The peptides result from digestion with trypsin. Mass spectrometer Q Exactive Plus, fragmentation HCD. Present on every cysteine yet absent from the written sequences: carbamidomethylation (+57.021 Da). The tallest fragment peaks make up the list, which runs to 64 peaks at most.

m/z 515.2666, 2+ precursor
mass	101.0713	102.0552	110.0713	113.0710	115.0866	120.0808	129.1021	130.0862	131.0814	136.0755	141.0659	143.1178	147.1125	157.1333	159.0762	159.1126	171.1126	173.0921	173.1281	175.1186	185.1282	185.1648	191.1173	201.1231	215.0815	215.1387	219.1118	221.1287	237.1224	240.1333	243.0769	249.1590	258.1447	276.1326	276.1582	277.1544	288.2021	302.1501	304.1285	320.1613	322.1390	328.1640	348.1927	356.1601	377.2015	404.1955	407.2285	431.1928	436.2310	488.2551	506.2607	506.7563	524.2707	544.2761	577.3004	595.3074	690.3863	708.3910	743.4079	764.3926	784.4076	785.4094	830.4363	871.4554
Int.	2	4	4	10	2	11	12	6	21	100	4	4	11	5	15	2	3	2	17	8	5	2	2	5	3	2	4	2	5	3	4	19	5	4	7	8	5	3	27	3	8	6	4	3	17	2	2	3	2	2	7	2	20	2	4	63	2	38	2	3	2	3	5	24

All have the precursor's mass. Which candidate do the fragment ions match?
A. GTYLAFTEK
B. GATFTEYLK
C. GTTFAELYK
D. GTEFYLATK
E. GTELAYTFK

Option A.

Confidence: 0.99
Annotated peaks: imm. E (102.0552); imm. F (120.0808); y1-H2O (129.1021); y1-NH3 (130.0862); a2 (131.0814); imm. Y (136.0755); b2-H2O (141.0659); y1 (147.1125); int. LA-CO (157.1333); b2 (159.0762); int. LA (185.1282); int. AF-CO (191.1173); int. AF (219.1118); int. YL-CO (249.1590); y2-H2O (258.1447); y2 (276.1582); int. YL (277.1544); int. AFT-H2O (302.1501); b3-H2O (304.1285); int. AFT (320.1613); b3 (322.1390); int. YLA (348.1927); y3 (377.2015); y7^2 (436.2310); b5 (506.2607); precursor-NH3^2 (506.7563); y4 (524.2707); y5-H2O (577.3004); y5 (595.3074); y6-H2O (690.3863); y6 (708.3910); y7 (871.4554)